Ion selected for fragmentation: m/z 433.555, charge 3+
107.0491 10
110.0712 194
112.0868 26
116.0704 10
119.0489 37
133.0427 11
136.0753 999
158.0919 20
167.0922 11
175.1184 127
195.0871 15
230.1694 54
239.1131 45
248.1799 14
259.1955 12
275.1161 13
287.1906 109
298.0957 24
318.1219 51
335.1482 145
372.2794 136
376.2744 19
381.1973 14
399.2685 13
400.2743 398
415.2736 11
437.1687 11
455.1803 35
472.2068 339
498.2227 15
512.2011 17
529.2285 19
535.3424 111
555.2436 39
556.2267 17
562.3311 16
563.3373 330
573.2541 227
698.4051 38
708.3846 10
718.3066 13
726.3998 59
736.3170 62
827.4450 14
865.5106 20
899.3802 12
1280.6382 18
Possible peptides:
  [+229.1629]-GLYYTHC[+57.0215]R (confident)
Formula: C55[13C]4H88N15[15N]O15S
Matched intensity: 93%
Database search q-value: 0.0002
Protein match: peptidyl-tRNA hydrolase (NEMVEDRAFT_v1g192648, A7SR90)
Marked peaks:
immonium H	110.0712
immonium R-NH3	112.0868
immonium C(cam)	133.0427
immonium Y	136.0753
y1-NH3	158.0919
y1	175.1184
cleaved tag	230.1694
internal TH	239.1131
a1	259.1955
b1	287.1906
internal HC[+57.0215]	298.0957
y2-NH3	318.1219
y2	335.1482
a2	372.2794
b2	400.2743
y3-NH3	455.1803
y3	472.2068
y7-NH3++	498.2227
a3	535.3424
y4-H2O	555.2436
y4-NH3	556.2267
b3	563.3373
y4	573.2541
a4	698.4051
b4-H2O	708.3846
y5-H2O	718.3066
b4	726.3998
y5	736.3170
b5	827.4450
y6	899.3802

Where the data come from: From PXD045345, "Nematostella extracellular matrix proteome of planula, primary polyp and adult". This sample is of Nematostella vectensis origin. Sample details: material: decellularized mesoglea (extracellular matrix). Protease: trypsin. Analysis was carried out on Q Exactive.